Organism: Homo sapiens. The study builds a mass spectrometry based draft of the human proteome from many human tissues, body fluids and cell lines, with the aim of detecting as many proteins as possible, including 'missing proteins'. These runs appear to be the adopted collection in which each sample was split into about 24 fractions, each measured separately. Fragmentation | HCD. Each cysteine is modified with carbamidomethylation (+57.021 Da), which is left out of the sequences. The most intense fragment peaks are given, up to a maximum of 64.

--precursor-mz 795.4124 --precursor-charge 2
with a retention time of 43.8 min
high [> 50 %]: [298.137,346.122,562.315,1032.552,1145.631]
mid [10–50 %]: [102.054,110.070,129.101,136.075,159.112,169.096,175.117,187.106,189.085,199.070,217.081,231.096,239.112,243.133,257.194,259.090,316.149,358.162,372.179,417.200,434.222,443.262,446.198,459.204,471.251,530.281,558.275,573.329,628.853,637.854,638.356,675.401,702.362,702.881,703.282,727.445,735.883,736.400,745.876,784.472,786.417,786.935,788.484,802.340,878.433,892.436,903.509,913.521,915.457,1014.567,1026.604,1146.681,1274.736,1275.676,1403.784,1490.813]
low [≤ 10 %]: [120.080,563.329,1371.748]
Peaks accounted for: 434.22 (y4), 562.32 (y5 +K), 675.40 (y6 +I), 788.48 (y7 +I), 903.51 (y8 +D), 1032.55 (y9 +E), 1145.63 (y10 +I), 702.36 (y12++ +EE), 745.88 (y13++ +S), 187.11 (b2 +VS), 316.15 (b3 +E), 558.28 (b5 +EI), 802.34 (b7 +ED), 735.88 (b13++), 102.05 (y1-H2O), 231.10 (y2-H2O), 417.20 (y4-NH3), 169.10 (b2-H2O), 298.14 (b3-H2O), 159.11 (a2), 530.28 (a5), 189.09 (internal SE-CO), 199.07 (internal SE-H2O), 217.08 (internal SE), 243.13 (internal EI), 257.19 (internal KK), 259.09 (internal EE), 346.12 (internal SEE), 358.16 (internal IED), 443.26 (internal KKGE), 459.20 (internal SEEI)
Ranking:
1) VSEEIEDIIKKGET 0.99
Modified residues: none | Monoisotopic mass: 1588.8196 Da | Bonds covered: 11 of 13 | Taxon: Homo sapiens | Precursor neutral mass: 1588.810 Da